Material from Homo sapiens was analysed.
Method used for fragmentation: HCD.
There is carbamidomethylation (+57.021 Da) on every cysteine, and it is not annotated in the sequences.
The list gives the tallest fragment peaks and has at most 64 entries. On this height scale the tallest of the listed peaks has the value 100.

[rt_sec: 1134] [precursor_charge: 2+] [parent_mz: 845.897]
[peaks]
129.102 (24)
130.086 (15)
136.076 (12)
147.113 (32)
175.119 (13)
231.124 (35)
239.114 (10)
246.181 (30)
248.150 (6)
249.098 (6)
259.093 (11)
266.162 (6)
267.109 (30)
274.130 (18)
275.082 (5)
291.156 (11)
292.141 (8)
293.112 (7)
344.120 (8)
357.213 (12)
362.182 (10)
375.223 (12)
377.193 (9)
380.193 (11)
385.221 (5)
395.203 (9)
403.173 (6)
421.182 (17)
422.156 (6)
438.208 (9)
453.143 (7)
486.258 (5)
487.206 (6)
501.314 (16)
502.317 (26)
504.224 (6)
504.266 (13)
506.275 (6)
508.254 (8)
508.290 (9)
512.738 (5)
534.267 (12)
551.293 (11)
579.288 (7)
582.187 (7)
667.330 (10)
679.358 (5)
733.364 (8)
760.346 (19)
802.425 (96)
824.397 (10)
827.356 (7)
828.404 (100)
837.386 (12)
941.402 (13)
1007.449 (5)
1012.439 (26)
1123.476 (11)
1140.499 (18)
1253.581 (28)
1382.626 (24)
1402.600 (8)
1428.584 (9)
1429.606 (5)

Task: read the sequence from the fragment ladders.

The precursor at m/z 845.897, charge 2+, has a neutral mass of 1689.779 Da.

Starting from water plus a proton (19.018), the y series reads from the C-terminus:
y1 147.113: +128.095 = K
y2 246.181: +99.068 = V
y3 375.223: +129.042 = E
y4 504.266: +129.043 = E
y5 667.330: +163.064 = Y
y6 827.356: +160.026 = C(+57.02)
y7 941.402: +114.046 = N
y8 1012.439: +71.037 = A
y9 1140.499: +128.060 = Q
y10 1253.581: +113.082 = L/I
y11 1382.626: +129.045 = E
Step from the last y ion to MH+: 308.16 = an unresolved gap

b series read N-terminus first; origin at a proton (1.007):
b? 438.208: +437.201 = an unresolved gap
b? 551.293: +113.085 = L/I
b? 679.358: +128.065 = Q

These singly charged ions give only part of the sequence: <308.16>ELQANCYEEVK. Any L could be I.

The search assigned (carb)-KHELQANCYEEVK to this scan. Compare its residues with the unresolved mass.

(carb)-KH accounts for the 308.16 gap (calc. 308.160).
Total: 1689.778 Da calculated, 1689.779 Da from the precursor.

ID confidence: 0.99
Peak identities: y1 147.113, y2 246.181, y3 375.223, y4 504.266, y5 667.330, y6 827.356, y7 941.402, y8 1012.439, y9 1140.499, y10 1253.581, y11 1382.626, y12^2 760.346, b3 438.208, b4 551.293, b5 679.358, b8^2 512.738, y1-18 129.102, y1-17 130.086, y3-18 357.213, y4-18 486.258, y9-17 1123.476, b2-18 291.156, b2-17 292.141, b3-17 421.182, b4-17 534.267, b6-17 733.364, b8-17^2 504.224, b11-17 1428.584, prec-17^2 837.386, internal-HE-28 239.114, internal-HE-18 249.098, internal-EE 259.093, internal-HE 267.109, internal-NC 275.082, internal-YE 293.112, internal-HEL-18 362.182, internal-HEL 380.193, internal-YEE 422.156, internal-CYE 453.143, internal-HELQ 508.254, internal-CYEE 582.187, imm Y 136.076